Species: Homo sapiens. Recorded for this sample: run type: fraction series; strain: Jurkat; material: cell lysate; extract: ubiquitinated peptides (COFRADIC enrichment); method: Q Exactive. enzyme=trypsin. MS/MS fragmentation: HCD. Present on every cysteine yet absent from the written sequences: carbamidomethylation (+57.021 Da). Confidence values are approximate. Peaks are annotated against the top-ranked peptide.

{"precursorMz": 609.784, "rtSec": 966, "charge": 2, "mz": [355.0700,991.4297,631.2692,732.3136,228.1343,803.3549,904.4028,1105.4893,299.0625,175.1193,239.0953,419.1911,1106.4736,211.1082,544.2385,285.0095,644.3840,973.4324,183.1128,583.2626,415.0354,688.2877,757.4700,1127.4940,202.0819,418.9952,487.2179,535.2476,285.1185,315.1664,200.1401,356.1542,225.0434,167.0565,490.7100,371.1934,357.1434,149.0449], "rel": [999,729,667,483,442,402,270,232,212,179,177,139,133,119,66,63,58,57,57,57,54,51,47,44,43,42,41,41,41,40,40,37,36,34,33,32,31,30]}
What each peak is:
- y1 +R, 175.1193
- y3 +Q[Deamidated]D, 419.1911
- y5 +PD, 631.2692
- y6 +T, 732.3136
- y7 +A, 803.3549
- y8 +T, 904.4028
- y9 +S, 991.4297
- y10 +N, 1105.4893
- b2 +IN, 228.1343
- b3 +S, 315.1664
- y9-18, 973.4324
- y9-18^2, 487.2179
- y10-18^2, 544.2385
- b2-17, 211.1082
- a2, 200.1401
- internal NS, 202.0819
- internal TATP, 371.1934
Rank 1: INSTATPDQ[Deamidated]DR (confidence 99%)
Elemental formula: C48H79N15O22
Bonds covered: 8 of 10
From protein: STE20-like serine/threonine-protein kinase (SLK, Q9H2G2)
Position in protein: 1092-1102
Precursor neutral mass: 1217.553 Da
Order not shown by the fragments: P7-D8, Q9-D10